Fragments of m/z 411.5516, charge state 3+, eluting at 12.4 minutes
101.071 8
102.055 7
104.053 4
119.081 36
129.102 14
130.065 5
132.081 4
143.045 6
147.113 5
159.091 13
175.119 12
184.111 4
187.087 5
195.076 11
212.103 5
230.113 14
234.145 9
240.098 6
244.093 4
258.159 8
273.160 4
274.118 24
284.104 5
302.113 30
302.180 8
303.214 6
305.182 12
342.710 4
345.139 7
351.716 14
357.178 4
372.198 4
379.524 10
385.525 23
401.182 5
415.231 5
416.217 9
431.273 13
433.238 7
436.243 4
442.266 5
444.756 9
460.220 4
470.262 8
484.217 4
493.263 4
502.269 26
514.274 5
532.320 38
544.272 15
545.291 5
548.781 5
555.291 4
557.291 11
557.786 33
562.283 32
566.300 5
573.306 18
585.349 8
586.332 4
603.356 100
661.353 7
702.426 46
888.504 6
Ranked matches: {"TQDWVATQKR": 0.99}
PTMs: none; Error: +1.6 ppm; Share of listed intensity explained: 59%; Bond coverage: 9 of 9; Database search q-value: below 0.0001; Observed mass: 1231.633 Da; Order not shown by the fragments: none
Explained peaks: {"Imm-Q": 101.071, "Imm-W": 159.091, "y1": 175.119, "b2-H2O": 212.103, "b2": 230.113, "int(QD)": 244.093, "int(DW-CO)": 274.118, "int(DW)": 302.113, "y5(2+)": 302.180, "y2": 303.214, "y6-H2O(2+)": 342.710, "b3": 345.139, "y6(2+)": 351.716, "int(DWV)": 401.182, "y3": 431.273, "y7-NH3(2+)": 436.243, "y7(2+)": 444.756, "y8-H2O(2+)": 493.263, "y8(2+)": 502.269, "y4": 532.320, "y9-H2O(2+)": 557.291, "y9-NH3(2+)": 557.786, "y9(2+)": 566.300, "y5-H2O": 585.349, "y5-NH3": 586.332, "y5": 603.356, "y6": 702.426, "y7": 888.504}

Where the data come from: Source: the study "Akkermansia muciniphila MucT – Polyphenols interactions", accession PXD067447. Sample origin: Akkermansia muciniphila ATCC BAA-835. Recorded for this sample: strain: MucT (ATCC BAA-835); material: cells; medium: basal medium; treatment: vehicle control; time: 21 h. Protein digestion was performed with trypsin. Spectra were recorded on Orbitrap Exploris 480 using HCD fragmentation.